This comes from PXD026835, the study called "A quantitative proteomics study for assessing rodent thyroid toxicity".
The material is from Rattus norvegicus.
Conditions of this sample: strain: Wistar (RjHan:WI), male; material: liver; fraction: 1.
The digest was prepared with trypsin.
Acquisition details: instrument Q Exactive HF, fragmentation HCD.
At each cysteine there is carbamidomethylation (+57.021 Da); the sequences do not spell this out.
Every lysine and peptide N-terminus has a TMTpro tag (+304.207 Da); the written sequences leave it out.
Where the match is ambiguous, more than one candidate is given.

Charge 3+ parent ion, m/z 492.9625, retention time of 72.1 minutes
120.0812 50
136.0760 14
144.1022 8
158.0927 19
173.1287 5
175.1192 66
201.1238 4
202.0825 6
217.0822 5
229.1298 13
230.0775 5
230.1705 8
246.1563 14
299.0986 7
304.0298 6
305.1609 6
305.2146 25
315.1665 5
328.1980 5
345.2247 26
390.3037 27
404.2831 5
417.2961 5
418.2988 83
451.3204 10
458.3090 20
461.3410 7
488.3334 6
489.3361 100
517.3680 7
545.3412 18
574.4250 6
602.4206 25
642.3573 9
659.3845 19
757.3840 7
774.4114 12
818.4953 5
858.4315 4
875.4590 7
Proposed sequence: IALTDNSLVAR, probability 99%
Formula: C58[13C]7H114N16[15N]2O20; Calculated monoisotopic mass: 1475.8632 Da; Bonds covered: 10 of 10; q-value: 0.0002; Precursor neutral mass: 1475.866 Da
Matched peaks:
- b2, 489.3361
- b1, 418.2988
- y1, 175.1192
- a1, 390.3037
- y3, 345.2247
- tag ion, 305.2146
- b3, 602.4206
- y4, 458.3090
- y6, 659.3845
- y1-NH3, 158.0927
- y5, 545.3412
- y2, 246.1563
- y2-NH3, 229.1298
- y7, 774.4114
- y6-NH3, 642.3573
- y7-NH3, 757.3840
- y8, 875.4590
- a2, 461.3410
- a3, 574.4250
- int(NS), 202.0825
- int(SL-CO), 173.1287
- y3-NH3, 328.1980
- int(NSL), 315.1665
- int(TD), 217.0822
- int(DN), 230.0775
- b5, 818.4953
- int(SL), 201.1238
- y8-NH3, 858.4315